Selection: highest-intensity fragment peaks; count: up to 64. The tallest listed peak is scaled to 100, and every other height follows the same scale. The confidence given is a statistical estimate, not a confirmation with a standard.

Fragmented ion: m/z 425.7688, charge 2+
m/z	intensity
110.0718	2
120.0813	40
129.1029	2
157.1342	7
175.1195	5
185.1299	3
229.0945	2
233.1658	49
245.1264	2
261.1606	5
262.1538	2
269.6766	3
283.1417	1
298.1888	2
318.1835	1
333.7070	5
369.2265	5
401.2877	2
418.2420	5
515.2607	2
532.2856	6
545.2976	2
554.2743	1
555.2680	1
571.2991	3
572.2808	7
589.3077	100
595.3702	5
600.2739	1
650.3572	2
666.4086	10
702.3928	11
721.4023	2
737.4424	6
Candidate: LAAGHILR (confident, 99%)
Modifications: none
Formula: C38H67N13O9
Monoisotopic mass: 849.5185 Da
Precursor mass error: +5.4 ppm
Precursor neutral mass: 849.523 Da
Peak annotations: y6 = 666.4086 | a2 = 157.1342 | y7 = 737.4424 | y5 = 595.3702 | y4-NH3++ = 261.1606 | y6++ = 333.7070 | y7++ = 369.2265 | y1 = 175.1195 | y4++ = 269.6766 | b2 = 185.1299 | y5++ = 298.1888 | imm H = 110.0718 | y3 = 401.2877
Looks chimeric with: FIGNGVSR, charge 2, m/z 425.24; its peaks: y2 = 262.1538 | b3 = 318.1835 | y4 = 418.2420 | y5 = 532.2856 | y6 = 589.3077 | y7 = 702.3928

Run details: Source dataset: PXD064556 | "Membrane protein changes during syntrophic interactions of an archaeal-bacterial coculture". Species listed for the study: Nitratidesulfovibrio vulgaris str. Hildenborough and Methanococcus maripaludis S2. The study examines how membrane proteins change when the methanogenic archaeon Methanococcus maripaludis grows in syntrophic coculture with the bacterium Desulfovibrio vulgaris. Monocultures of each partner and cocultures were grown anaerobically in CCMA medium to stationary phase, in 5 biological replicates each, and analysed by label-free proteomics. The sample: material: whole cells; medium: CCMA medium, anaerobic, 37 °C; time: stationary phase. Protein digestion was performed with trypsin. The instrument was Orbitrap Exploris 480, and the fragmentation method was HCD.